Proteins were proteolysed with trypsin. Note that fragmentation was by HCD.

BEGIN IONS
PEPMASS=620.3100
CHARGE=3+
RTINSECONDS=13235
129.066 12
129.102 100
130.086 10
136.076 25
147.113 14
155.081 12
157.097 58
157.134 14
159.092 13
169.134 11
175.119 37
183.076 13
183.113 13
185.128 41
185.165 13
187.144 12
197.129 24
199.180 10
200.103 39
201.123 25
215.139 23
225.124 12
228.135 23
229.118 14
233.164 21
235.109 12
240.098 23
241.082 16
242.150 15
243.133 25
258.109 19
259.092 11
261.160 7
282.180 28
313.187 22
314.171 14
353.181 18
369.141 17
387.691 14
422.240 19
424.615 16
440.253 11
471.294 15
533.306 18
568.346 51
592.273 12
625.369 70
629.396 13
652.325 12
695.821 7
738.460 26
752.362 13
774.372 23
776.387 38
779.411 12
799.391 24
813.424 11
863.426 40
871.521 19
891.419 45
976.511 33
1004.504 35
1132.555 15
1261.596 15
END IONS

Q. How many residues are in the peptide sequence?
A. It has 15 residues.

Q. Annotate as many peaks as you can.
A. 175.119 (y1), 533.306 (y4), 776.387 (y6), 891.419 (y7), 1004.504 (y8), 1132.555 (y9), 1261.596 (y10), 695.821 (y11^2), 752.362 (y12^2), 157.097 (b1), 228.135 (b2), 129.102 (a1), 313.187 (AQL internal)

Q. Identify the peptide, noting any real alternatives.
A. [Carbamyl]-IAQLEEQLDNETKER
ID confidence: 0.99

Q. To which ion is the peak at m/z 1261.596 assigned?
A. The annotation at m/z 1261.596 is y10, which stands for the last 10 residues (EQLDNETKER), charge 1+.

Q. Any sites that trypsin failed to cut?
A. 1, C-terminal to K13.

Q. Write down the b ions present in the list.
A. b1 and b2.